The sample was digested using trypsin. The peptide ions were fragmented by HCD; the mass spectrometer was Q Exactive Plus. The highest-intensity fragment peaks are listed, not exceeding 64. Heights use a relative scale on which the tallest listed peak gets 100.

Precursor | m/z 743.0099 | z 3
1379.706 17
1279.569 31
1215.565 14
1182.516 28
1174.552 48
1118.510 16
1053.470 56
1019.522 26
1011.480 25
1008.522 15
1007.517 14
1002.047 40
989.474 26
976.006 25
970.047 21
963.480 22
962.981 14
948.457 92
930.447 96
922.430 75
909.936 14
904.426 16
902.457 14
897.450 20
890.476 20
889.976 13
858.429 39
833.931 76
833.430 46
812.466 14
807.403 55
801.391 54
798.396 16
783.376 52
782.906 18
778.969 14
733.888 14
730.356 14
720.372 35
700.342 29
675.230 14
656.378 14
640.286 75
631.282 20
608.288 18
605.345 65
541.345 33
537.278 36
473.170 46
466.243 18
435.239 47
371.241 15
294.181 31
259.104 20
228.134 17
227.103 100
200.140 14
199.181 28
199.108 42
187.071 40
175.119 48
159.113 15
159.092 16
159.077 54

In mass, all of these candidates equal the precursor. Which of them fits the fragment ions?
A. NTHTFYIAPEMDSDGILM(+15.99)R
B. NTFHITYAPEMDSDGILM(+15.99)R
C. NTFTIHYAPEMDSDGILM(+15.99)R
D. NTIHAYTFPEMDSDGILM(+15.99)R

Candidate D. Per candidate, the matched b and y ions number 12 for A, 12 for B, 12 for C and 16 for D.

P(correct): 0.99
Peak assignments:
y1: 175.119
PE-CO internal: 199.108
PE internal: 227.103
y3-CH4SO: 371.241
y3: 435.239
b4: 466.243
PEMD internal: 473.170
b5: 537.278
y5-CH4SO: 541.345
y5: 605.345
y11-CH4SO^2: 608.288
y11-H2O^2: 631.282
y11^2: 640.286
PEMDSD internal: 675.230
b6: 700.342
y6: 720.372
b7-H2O: 783.376
b7: 801.391
y7: 807.403
y8-CH4SO: 858.429
y8-H2O: 904.426
y8: 922.430
b8-H2O: 930.447
b8: 948.457
y9-CH4SO: 989.474
y9: 1053.470
y10-CH4SO: 1118.510
b10: 1174.552
y10: 1182.516
y11-CH4SO: 1215.565
y11: 1279.569